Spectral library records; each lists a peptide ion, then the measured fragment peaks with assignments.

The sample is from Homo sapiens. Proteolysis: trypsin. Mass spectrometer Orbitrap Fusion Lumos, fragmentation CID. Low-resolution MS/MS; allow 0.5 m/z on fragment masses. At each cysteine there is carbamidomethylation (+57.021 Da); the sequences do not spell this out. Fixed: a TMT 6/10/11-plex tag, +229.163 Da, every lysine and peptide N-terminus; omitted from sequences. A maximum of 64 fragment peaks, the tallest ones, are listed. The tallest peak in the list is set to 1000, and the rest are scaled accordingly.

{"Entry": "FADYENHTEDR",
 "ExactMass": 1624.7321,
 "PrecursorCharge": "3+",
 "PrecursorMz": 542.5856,
 "ions": [[175.11,89,"y1"],[252.08,19],[290.17,228,"y2"],[293.15,16],[320.21,64,"y5-H2O++"],[329.20,87,"y5++"],[360.24,62],[368.96,99],[377.44,127],[386.23,215,"y6++"],[419.21,102,"y3"],[441.84,31,"y7-H2O++"],[448.32,33,"b2"],[450.74,30,"y7++"],[482.63,27],[502.18,22,"y4-H2O"],[505.35,19],[514.51,103],[516.20,18],[517.02,22],[520.25,418,"y4"],[521.38,48,"y4 isotope"],[522.42,21],[523.45,289,"y8-H2O++"],[524.74,43],[527.65,29],[530.93,633],[532.26,780,"y8++"],[533.80,15],[536.80,1000,"precursor-H2O+++"],[550.42,15],[553.74,94,"b7++"],[562.41,30],[563.34,870,"b3"],[564.32,47,"b3 isotope"],[581.53,28],[582.41,43],[590.26,19],[595.52,55],[604.36,101,"b8++"],[625.41,23,"y10++"],[639.34,20,"y5-H2O"],[645.75,19],[646.80,29],[651.25,37],[654.62,16],[657.32,122,"y5"],[659.92,184,"b9-H2O++"],[668.86,254,"b9++"],[698.87,15],[708.83,31],[717.72,187],[726.37,558,"b4 or b10++"],[727.60,18],[734.35,27],[735.40,59],[736.29,31],[771.35,118,"y6"],[855.41,276,"b5"],[856.47,24,"b5 isotope"],[872.43,58],[889.41,15],[969.45,200,"b6"],[970.40,25,"b6 isotope"]]}
Probability: 99%

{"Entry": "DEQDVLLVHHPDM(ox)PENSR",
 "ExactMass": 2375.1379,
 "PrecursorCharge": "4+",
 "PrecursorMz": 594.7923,
 "ions": [[355.10,118],[356.04,91],[357.04,203],[359.32,77],[364.39,31],[374.17,32],[376.31,65,"y3"],[394.83,50],[408.93,112],[445.77,31],[465.26,78],[465.89,67],[471.07,32],[474.29,40,"b2"],[481.42,224,"y8++"],[483.54,122,"y12+++"],[487.32,34,"y4-H2O"],[521.33,283],[522.57,40],[524.35,494],[543.58,217,"b12+++"],[550.03,145,"y9++"],[553.70,57],[554.37,248],[566.09,99],[567.38,242],[570.60,1000],[572.48,40],[573.87,87],[575.12,129],[577.10,65],[579.12,402],[583.13,42],[586.41,88],[589.13,35],[602.32,142,"y5 or b3"],[603.31,46],[618.24,119,"y10++"],[618.90,165],[640.13,78],[668.06,566,"y11++"],[668.93,61],[692.72,85],[694.73,41],[708.70,262,"b10++"],[715.85,42],[717.36,484,"b4"],[718.39,228,"b4 isotope"],[719.45,66],[724.31,301,"y12++"],[724.97,673],[749.31,130,"y6"],[750.21,45,"y6 isotope"],[780.84,184,"y13++"],[781.51,721],[814.80,33],[816.39,302,"b5"],[817.39,144,"b5 isotope"],[831.00,61],[888.22,57],[929.47,136,"b6"],[930.43,95,"b6 isotope"],[961.40,86,"y8"],[962.41,60,"y8 isotope"]]}
Probability: 99%

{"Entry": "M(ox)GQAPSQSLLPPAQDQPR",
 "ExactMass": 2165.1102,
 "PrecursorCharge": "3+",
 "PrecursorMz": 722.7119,
 "ions": [[313.17,11],[400.28,18],[406.22,14],[413.36,12],[454.79,492,"y8++"],[464.23,32],[472.03,17],[473.27,61,"b7++"],[498.92,10],[507.81,153],[509.24,12],[511.32,65,"y9++"],[516.75,98,"b8++"],[518.57,22],[550.33,18],[555.32,11],[559.42,26],[562.35,20],[563.55,21],[564.38,614,"b9-H2O++"],[572.53,16],[573.35,290,"b9++"],[620.97,36,"b10-H2O++"],[626.39,69,"y5-NH3"],[629.96,693,"b10++"],[633.32,125,"b4"],[634.43,28,"b4 isotope"],[637.36,13],[643.34,14],[678.36,18],[689.91,21],[690.85,101],[697.52,19],[706.42,34],[707.11,31],[713.94,24],[792.29,26],[811.43,40,"y7"],[843.41,10],[849.03,20],[898.43,21],[899.40,19],[908.48,1000,"y8"],[909.44,149,"y8 isotope"],[910.44,11],[930.43,25],[945.57,16],[948.16,14],[1014.49,36,"b8-H2O"],[1021.54,84,"y9"],[1022.56,20,"y9 isotope"],[1031.71,11],[1032.51,21,"b8"],[1035.38,16],[1036.39,20],[1130.62,10],[1131.65,16],[1134.64,12,"y10"],[1145.61,50,"b9"],[1258.66,205,"b10"],[1259.66,48,"b10 isotope"]]}
Probability: 99%

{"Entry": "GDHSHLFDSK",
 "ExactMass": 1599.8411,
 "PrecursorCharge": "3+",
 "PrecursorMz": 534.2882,
 "ions": [[230.25,42],[346.20,47],[359.25,173,"y1-NH3"],[368.22,281],[373.20,383,"b5-H2O++"],[376.28,238,"y1"],[382.24,724,"b5++"],[396.33,49],[402.24,328,"b2"],[415.69,42],[419.48,40],[424.83,301],[429.86,126,"b6-H2O++"],[438.78,827,"b6++"],[463.30,446,"y2"],[476.68,44],[486.37,84],[488.41,197,"y6++"],[489.32,45],[490.26,54],[491.38,145],[492.64,739],[493.36,38],[495.47,39],[498.33,234],[501.48,41],[502.33,381],[503.34,80],[504.37,49],[505.26,73],[508.32,63],[510.40,47],[511.32,48,"a3"],[512.32,352,"b7++"],[513.31,117],[516.29,165],[517.26,68],[518.27,63],[519.09,41],[520.03,39],[522.39,232],[525.33,296],[528.32,529,"precursor-H2O+++"],[539.26,58,"b3"],[560.52,92],[569.81,418,"b8++"],[577.23,38],[578.29,472,"y3"],[579.19,38,"y3 isotope"],[591.35,67],[600.39,306,"y8++"],[604.27,50],[608.33,70,"b4-H2O"],[613.29,88,"b9++"],[626.28,146,"b4"],[703.43,38],[722.08,92],[723.12,59],[724.09,59],[725.42,1000,"y4"],[726.35,86,"y4 isotope"],[763.37,89,"b5"],[838.50,326,"y5"],[839.62,37,"y5 isotope"]]}
Probability: 99%

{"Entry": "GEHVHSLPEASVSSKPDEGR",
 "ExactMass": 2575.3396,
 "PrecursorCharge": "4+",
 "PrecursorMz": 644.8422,
 "ions": [[232.09,31,"y2"],[361.16,75,"y3"],[381.24,80],[395.22,127,"b5++"],[416.11,46,"b2"],[429.81,218,"b10+++ or b6-H2O++"],[438.80,129,"b6++"],[460.23,23],[472.44,46],[473.31,17],[481.32,51],[486.33,281,"b7-H2O++"],[495.41,89,"b7++"],[509.33,13],[525.26,13],[530.03,37,"y13+++"],[553.22,145,"b3"],[573.28,25,"y5"],[589.25,13],[590.29,15],[591.34,22],[598.76,15],[608.51,36,"b9++"],[609.32,15],[611.93,118],[612.80,332],[614.00,13],[623.64,16],[624.45,39],[627.03,48],[628.48,18],[629.52,15],[633.15,15],[635.61,57],[636.44,90],[652.35,107,"b4"],[653.35,19,"b4 isotope"],[662.85,39],[669.01,35],[669.75,17],[675.45,19],[678.49,19],[681.41,68,"y11++"],[715.08,15],[721.17,28,"y18+++"],[727.99,23,"b12-H2O++"],[733.49,37],[736.92,14],[739.58,52],[745.97,29,"y12++"],[776.49,27],[782.58,56],[785.52,17],[794.53,1000,"y13++"],[806.88,27],[807.85,16],[829.45,30],[851.11,126,"y14++"],[885.62,13],[894.62,236,"y15++"],[963.13,37,"y16++"],[989.52,21,"b7"],[1057.52,14],[1227.65,28]]}
Probability: 99%